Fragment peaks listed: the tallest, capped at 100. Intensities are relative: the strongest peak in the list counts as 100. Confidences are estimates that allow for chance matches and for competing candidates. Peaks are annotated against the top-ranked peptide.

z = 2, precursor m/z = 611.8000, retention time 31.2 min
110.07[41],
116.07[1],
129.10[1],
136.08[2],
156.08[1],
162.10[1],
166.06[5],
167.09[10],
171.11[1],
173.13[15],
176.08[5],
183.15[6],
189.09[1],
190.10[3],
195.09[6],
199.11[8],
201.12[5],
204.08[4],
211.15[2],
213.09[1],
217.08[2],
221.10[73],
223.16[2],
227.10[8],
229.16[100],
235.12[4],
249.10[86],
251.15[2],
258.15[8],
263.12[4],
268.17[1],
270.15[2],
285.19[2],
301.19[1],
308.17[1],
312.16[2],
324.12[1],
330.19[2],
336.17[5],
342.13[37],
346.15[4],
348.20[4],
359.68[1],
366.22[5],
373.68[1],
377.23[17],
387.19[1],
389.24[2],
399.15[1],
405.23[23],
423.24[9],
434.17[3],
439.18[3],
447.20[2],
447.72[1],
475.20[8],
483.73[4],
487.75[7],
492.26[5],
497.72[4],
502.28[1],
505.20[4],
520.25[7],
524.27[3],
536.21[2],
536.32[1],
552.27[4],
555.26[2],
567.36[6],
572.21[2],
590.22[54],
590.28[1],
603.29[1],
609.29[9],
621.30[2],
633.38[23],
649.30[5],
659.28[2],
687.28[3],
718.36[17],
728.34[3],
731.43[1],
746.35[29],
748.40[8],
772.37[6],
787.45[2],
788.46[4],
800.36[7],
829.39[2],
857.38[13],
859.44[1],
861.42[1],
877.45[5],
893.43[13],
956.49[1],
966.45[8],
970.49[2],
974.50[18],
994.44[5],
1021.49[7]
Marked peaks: {"immonium H": 110.07, "internal-GH-CO": 167.09, "internal-IG": 171.11, "internal-GH": 195.09, "internal-PE-CO": 199.11, "y2-H2O": 211.15, "internal-DP": 213.09, "a2": 221.10, "internal-PE": 227.10, "y2": 229.16, "internal-HP": 235.12, "b2": 249.10, "internal-PIG": 268.17, "internal-IGH": 308.17, "internal-PED-H2O": 324.12, "internal-PED": 342.13, "b3": 346.15, "y3-H2O": 348.20, "y3": 366.22, "y4-H2O": 405.23, "y4": 423.24, "internal-PEDP": 439.18, "a4": 447.20, "b4": 475.20, "y9++": 487.75, "b9++": 497.72, "internal-PIGHP": 502.28, "y5": 536.32, "internal-PEDPI": 552.27, "b5-H2O": 572.21, "b5": 590.22, "precursor-NH3++": 603.29, "internal-PEDPIG": 609.29, "y6": 633.38, "a6": 659.28, "b6": 687.28, "y7": 748.40, "a7": 772.37, "b7": 800.36, "a8": 829.39, "b8": 857.38, "y8-H2O": 859.44, "y8": 877.45, "y9-H2O": 956.49, "a9": 966.45, "y9": 974.50, "b9": 994.44}
Interpretation: [Gln->pyro-Glu]-QHPEDPIGHPI - secure
Mods: cyclisation to pyroglutamate on the N-terminus
Elemental formula: C55H79N15O17
Theoretical neutral mass: 1221.5778 Da
Protein match: Aldehyde oxidase (AOX1, Q06278)
Location: 574-584
Neutral mass: 1221.585 Da
Order not fixed by the main ion series: Q1-H2, P10-I11

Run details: Sampled organism(s): Homo sapiens. Experimental condition: clinical group: histologically normal; time: adult; material: liver; extract: basic reversed-phase peptide fractionation; method: basic reversed-phase fractionation, LTQ Orbitrap Velos; fraction: 08. Fragmentation by HCD.